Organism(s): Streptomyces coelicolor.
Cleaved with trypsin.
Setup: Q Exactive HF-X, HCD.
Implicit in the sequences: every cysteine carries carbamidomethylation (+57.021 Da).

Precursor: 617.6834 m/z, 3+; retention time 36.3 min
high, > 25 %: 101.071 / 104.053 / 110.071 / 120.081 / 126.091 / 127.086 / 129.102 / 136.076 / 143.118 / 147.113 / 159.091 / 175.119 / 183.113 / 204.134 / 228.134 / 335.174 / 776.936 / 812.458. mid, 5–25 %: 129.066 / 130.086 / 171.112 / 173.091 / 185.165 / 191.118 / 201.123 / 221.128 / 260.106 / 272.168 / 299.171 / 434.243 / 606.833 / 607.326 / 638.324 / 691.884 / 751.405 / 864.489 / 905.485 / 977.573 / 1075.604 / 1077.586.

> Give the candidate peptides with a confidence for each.
1. GAVAGLGLHK[Acetyl]GVAMIVMGK (confident)

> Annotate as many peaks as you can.
* 101.071 = a2
* 104.053 = Imm-M
* 110.071 = Imm-H
* 126.091 = Imm-K(ac)-NH3
* 129.066 = b2
* 129.102 = y1-H2O
* 130.086 = y1-NH3
* 143.118 = Imm-K(ac)
* 147.113 = y1
* 171.112 = int(AV)
* 204.134 = y2
* 228.134 = b3
* 299.171 = b4
* 335.174 = y3
* 434.243 = y4
* 606.833 = y11++
* 691.884 = y13++
* 776.936 = y15++
* 812.458 = y16++
* 905.485 = y9
* 1075.604 = y10

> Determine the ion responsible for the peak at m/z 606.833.
The ion at m/z 606.833 is y11++, corresponding to the last 11 residues (HKGVAMIVMGK), charge 2+.